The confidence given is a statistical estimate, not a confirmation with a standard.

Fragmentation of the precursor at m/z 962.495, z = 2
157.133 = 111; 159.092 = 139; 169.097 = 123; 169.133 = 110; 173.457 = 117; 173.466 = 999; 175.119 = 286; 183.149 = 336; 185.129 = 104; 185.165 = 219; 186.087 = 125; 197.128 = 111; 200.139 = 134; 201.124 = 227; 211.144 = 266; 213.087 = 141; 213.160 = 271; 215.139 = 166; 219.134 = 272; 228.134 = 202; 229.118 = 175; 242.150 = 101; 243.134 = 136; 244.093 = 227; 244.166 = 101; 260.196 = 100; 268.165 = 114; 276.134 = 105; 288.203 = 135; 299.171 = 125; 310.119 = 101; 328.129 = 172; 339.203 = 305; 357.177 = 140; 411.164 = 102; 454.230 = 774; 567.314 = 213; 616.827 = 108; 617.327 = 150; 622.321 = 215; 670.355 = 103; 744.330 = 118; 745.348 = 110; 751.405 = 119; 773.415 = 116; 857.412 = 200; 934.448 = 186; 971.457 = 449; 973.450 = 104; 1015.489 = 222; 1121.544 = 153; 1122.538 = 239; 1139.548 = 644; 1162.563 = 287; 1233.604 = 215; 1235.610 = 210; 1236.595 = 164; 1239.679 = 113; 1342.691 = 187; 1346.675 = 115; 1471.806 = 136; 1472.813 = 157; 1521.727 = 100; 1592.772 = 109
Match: ESGHIGYLNPAPLQDITV, 0.90
Cleavages seen: 8 of 17 | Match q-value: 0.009 | Measured neutral mass: 1922.975 Da
Peak labels:
y2-H2O 201.124
y2 219.134
internal PLQ 339.203
internal LQD 357.177
b4 411.164
internal PLQD 454.230
internal PLQDI 567.314
internal PAPLQD 622.321
b7 744.330
b8 857.412
b9 971.457
b11-H2O 1121.544
b11 1139.548
b12 1236.595
b15 1592.772

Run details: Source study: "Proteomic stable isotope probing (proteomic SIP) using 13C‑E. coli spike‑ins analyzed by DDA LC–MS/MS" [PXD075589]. Benchmarking of proteomic stable isotope probing: peptides from E. coli grown with defined 13C enrichment (2%, 5%, 50%) were spiked into mouse fecal microbiome peptides at 10:1 or 100:1 ratios, in triplicate. The aim was to assess detection and atom% quantification of labeled peptides in a complex community background. Sample conditions: organism: mouse gut microbiome with Escherichia coli spike-in; material: feces peptides spiked with E. coli peptides; treatment: 13C-labeled E. coli peptide spike-in; dose: 2 atom% 13C. The digestion used trypsin. MS instrument: Orbitrap Fusion | fragmentation: HCD.